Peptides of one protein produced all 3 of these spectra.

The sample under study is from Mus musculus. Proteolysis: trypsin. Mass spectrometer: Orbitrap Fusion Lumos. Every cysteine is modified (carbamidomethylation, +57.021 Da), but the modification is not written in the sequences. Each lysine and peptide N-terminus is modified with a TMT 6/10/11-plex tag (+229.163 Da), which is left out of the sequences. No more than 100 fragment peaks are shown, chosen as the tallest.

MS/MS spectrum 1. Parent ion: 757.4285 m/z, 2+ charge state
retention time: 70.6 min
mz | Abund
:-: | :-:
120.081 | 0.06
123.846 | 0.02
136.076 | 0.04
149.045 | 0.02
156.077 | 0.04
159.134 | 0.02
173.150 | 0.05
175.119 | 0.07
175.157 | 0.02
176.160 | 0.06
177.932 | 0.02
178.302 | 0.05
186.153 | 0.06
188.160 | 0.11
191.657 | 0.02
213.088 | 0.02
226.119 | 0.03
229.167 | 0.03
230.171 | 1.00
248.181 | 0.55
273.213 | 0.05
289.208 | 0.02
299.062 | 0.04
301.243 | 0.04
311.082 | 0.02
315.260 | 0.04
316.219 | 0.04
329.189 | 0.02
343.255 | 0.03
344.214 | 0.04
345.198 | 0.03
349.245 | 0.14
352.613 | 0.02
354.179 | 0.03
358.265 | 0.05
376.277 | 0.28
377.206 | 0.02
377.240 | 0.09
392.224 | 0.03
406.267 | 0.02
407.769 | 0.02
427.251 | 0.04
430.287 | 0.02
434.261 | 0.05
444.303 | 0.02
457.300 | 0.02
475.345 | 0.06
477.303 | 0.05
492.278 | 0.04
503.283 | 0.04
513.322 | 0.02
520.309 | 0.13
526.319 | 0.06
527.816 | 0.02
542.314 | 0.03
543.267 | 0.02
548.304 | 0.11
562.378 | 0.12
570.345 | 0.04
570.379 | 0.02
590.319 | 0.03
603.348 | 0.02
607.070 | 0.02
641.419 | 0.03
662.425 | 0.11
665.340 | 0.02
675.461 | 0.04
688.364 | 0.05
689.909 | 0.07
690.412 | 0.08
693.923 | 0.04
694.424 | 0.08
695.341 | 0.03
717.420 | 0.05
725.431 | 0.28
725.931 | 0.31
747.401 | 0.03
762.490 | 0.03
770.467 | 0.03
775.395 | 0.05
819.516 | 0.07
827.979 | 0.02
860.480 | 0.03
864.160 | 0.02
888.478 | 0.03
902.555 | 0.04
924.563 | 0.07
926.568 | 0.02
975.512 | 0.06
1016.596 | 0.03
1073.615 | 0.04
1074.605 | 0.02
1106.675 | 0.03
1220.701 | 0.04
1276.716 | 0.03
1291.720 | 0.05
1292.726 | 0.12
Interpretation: FGNM[+15.9949]GSLSVK, almost certain, 99%
Peaks accounted for:
- 120.081: Imm-F
- 230.171: whole tag
- 349.245: a1
- 358.265: y1-18
- 376.277: y1
- 377.240: b1
- 406.267: a2
- 434.261: b2
- 475.345: y2
- 520.309: a3
- 548.304: b3
- 562.378: y3
- 675.461: y4
- 688.364: b5-64
- 695.341: b4
- 725.431: precursor-64^2
- 725.931: precursor-64^2 M+1
- 762.490: y5
- 775.395: b6-64
- 819.516: y6
- 888.478: b7-64
- 902.555: y7-64
- 975.512: b8-64
- 1016.596: y8-64
- 1073.615: y9-64

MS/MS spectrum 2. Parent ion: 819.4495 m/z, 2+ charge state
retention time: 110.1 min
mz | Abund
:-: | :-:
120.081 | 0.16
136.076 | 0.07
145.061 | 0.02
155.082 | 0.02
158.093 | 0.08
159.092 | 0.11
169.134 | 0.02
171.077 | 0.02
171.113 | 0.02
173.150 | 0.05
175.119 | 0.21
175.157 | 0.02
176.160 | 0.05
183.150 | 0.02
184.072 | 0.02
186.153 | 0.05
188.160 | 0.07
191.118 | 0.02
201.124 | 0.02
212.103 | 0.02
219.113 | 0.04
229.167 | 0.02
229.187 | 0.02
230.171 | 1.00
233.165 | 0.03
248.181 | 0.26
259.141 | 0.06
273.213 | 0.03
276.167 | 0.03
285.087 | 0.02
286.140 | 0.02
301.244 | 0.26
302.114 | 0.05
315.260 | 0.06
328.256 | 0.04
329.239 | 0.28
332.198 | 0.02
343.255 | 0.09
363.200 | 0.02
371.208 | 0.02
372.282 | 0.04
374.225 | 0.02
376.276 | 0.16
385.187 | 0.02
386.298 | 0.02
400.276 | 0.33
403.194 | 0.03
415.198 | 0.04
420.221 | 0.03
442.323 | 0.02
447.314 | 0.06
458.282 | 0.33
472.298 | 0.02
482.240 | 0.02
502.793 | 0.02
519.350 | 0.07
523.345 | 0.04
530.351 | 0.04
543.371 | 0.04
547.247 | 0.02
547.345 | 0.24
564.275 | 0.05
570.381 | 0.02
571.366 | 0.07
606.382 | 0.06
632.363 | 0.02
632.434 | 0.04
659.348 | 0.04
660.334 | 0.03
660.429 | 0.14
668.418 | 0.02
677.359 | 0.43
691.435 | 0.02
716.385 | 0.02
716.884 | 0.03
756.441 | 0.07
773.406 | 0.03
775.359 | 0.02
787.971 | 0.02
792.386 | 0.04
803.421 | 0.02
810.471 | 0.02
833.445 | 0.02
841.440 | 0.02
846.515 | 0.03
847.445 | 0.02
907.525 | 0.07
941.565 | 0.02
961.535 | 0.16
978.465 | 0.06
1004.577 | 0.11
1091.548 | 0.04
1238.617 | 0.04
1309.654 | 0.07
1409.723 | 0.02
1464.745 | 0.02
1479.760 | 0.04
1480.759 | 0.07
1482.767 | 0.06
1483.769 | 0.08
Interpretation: VAFLWDLGSGSTR, almost certain, 99%
Peaks accounted for:
- 120.081: Imm-F
- 145.061: int(GS)
- 158.093: y1-17
- 159.092: Imm-W
- 171.113: int(LG)
- 175.119: y1
- 191.118: int(AF-28)
- 219.113: int(AF)
- 230.171: whole tag
- 259.141: y2-17
- 276.167: y2
- 286.140: int(DLG)
- 301.244: a1
- 302.114: int(WD)
- 329.239: b1
- 332.198: int(AFL)
- 363.200: y3
- 372.282: a2
- 400.276: b2
- 403.194: y4-17
- 415.198: int(LWD)
- 420.221: y4
- 519.350: a3
- 547.247: y6-17
- 547.345: b3
- 564.275: y6
- 632.434: a4
- 659.348: y7-18
- 660.334: y7-17
- 660.429: b4
- 677.359: y7
- 775.359: y8-17
- 792.386: y8
- 846.515: b5
- 961.535: b6
- 978.465: y9
- 1091.548: y10
- 1238.617: y11
- 1309.654: y12

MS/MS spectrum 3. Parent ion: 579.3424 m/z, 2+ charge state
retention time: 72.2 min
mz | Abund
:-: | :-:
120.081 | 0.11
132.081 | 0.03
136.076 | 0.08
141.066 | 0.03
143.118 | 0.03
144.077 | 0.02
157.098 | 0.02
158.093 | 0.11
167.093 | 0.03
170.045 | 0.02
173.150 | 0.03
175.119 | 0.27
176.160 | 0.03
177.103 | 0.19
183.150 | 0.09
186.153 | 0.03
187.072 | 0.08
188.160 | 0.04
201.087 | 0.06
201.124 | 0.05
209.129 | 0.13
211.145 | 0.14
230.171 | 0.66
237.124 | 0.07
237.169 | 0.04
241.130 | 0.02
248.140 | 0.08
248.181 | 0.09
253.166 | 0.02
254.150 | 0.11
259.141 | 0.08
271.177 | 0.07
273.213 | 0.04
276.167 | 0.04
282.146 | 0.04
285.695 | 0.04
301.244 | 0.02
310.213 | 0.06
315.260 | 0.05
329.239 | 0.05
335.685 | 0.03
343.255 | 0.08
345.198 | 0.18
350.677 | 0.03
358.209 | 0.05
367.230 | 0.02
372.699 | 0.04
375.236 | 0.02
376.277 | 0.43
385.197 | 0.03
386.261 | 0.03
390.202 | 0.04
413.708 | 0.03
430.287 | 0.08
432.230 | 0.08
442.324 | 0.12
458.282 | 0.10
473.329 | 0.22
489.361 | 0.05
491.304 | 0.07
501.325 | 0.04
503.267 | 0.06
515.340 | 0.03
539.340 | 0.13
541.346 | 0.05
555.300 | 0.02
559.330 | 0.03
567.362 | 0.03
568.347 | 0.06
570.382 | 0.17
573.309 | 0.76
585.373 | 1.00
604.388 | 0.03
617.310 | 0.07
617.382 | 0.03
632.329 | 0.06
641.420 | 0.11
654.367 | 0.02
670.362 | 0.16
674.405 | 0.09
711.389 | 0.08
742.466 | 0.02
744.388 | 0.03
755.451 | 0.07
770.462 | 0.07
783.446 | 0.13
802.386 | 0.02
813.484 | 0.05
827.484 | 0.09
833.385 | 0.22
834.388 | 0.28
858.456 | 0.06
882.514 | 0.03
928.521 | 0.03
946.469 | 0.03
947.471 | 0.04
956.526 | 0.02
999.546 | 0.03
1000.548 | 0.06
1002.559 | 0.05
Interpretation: DLDPIVTR, almost certain, 99%
Peaks accounted for:
- 158.093: y1-17
- 175.119: y1
- 230.171: whole tag
- 259.141: y2-17
- 276.167: y2
- 310.213: int(PIV)
- 345.198: b1
- 358.209: y3-17
- 375.236: y3
- 430.287: a2
- 458.282: b2
- 555.300: b3-18
- 567.362: y5-18
- 568.347: y5-17
- 573.309: b3
- 585.373: y5
- 670.362: b4
- 755.451: a5
- 783.446: b5
- 813.484: y7
- 882.514: b6
Apparently also in the isolation window: SDANTDLIGGSPK (3+), giving y1 376.277, b2 432.230, y2 473.329, b3 503.267, b4 617.310, y4 617.382, y5 674.405, b6 833.385, b7 946.469

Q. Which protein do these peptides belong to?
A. Laminin subunit alpha-1 (Lama1, P19137).